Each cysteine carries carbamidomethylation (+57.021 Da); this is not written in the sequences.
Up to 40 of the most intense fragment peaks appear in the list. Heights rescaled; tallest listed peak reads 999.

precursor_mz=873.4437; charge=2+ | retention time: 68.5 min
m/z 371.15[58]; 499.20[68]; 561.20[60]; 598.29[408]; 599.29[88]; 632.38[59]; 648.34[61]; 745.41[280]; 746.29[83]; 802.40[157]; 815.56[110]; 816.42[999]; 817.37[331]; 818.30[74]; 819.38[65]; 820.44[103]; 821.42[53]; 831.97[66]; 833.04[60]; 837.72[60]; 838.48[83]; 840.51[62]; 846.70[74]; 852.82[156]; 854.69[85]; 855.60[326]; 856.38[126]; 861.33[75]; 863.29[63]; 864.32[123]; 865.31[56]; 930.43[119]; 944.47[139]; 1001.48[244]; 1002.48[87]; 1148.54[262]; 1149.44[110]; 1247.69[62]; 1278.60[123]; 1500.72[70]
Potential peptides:
1. [Acetyl]-ASGLQVFGQPASTDVAR | 99%
PTMs: acetylation on the N-terminus
Formula: C75H120N22O26
Theoretical neutral mass: 1744.8744 Da
Mass error: -0.9 ppm
Share of listed intensity explained: 67%
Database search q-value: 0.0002
Fragment assignments: y5 = 561.20, y6 = 648.34, y8 = 816.42, y9 = 944.47, y10 = 1001.48, y11 = 1148.54, y12 = 1247.69, b4 = 371.15, b5 = 499.20, b6 = 598.29, b7 = 745.41, b8 = 802.40, b9 = 930.43, b15 = 1500.72, precursor-H2O++ = 864.32, b6 isotope = 599.29, b7 isotope = 746.29, y8 isotope = 817.37, y10 isotope = 1002.48, y11 isotope = 1149.44

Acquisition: Digestion protease: trypsin. The technique used to fragment the peptides was CID. Fragment masses are of low resolution, good to about 0.5 m/z.